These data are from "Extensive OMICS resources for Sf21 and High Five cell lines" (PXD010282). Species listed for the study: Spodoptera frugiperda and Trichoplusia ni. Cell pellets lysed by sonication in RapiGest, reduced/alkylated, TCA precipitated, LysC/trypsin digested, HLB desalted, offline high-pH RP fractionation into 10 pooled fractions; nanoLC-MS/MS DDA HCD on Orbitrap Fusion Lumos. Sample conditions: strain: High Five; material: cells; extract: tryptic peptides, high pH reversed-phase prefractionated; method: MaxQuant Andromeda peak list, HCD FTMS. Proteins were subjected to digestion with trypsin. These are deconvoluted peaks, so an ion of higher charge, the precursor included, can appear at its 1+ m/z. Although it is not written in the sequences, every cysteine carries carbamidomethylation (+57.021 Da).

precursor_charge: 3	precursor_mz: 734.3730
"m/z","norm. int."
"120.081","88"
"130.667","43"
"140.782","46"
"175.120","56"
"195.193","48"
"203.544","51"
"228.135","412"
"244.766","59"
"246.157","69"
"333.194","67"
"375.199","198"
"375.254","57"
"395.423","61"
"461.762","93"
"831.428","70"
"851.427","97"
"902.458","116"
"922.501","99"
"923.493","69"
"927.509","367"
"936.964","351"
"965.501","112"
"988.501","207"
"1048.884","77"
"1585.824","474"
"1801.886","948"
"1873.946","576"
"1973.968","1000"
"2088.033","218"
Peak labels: 175.120 y1+ +R; 246.157 y2+ +A; 375.199 y3+ +E; 831.428 y7+; 1585.824 y13+; 1801.886 y15+ +TD; 936.964 y16++ +A; 1973.968 y17+ +T; 2088.033 y18+ +N; 228.135 b2+ +LN
ID: LNTATDEINRLEVELDEAR (0.99)
Modifications: none; Elemental formula: C91H153N27O36; Explained intensity: 62%; Backbone bonds with an ion: 9 of 18; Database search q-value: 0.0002; Residues whose order the peaks leave open: T5-D6, E7-E12, V13-D16